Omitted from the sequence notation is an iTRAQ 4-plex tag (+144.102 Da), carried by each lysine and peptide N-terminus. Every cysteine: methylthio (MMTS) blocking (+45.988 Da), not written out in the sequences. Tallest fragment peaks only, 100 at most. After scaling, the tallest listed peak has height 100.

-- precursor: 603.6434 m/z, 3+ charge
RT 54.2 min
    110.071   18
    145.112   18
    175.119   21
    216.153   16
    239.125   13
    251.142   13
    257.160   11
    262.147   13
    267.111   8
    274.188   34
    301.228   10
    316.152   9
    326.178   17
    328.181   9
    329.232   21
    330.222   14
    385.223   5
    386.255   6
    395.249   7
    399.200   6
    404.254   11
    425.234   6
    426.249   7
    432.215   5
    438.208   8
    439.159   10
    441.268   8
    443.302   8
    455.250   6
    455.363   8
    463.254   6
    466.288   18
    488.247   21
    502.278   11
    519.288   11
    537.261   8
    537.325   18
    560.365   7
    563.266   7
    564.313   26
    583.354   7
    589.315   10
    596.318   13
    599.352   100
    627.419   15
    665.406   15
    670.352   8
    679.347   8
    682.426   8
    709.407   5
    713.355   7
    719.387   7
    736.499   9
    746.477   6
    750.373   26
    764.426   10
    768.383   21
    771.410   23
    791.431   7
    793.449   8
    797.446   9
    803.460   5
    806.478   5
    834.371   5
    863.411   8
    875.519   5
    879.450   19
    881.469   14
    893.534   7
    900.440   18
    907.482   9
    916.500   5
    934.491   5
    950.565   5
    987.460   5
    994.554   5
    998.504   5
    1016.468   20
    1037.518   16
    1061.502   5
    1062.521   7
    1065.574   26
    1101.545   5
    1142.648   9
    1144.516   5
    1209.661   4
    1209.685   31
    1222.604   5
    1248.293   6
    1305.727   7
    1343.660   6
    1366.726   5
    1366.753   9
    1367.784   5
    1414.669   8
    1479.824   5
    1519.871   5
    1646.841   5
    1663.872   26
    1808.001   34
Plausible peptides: {"HLAAQQHEADFLER": 0.99}
Theoretical neutral mass: 1807.9087 Da; Precursor error: -0.2 ppm; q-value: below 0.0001; Source protein: Carboxysome shell carbonic anhydrase (csoS3, Q9X5Z3); Protein positions: 98-111; Order not shown by the fragments: H1-L2, H7-E8, F11-E13
Annotation: 175.119 [y1], 564.313 [y4], 679.347 [y5], 750.373 [y6], 1016.468 [y8], 1144.516 [y9], 1343.660 [y11], 1414.669 [y12], 395.249 [b2], 466.288 [b3], 537.325 [b4], 793.449 [b6], 110.071 [imm. H]

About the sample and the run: Taxonomy: Acidithiobacillus ferrooxidans ATCC 53993. Recorded for this sample: strain: ATCC 53993; material: cells; itraq mix: control (114), adapted to 100 mM CdSO4 (115), 60 min shock in 75 mM CdSO4 (116). The proteins were cleaved with trypsin. Instrument used: TripleTOF 5600.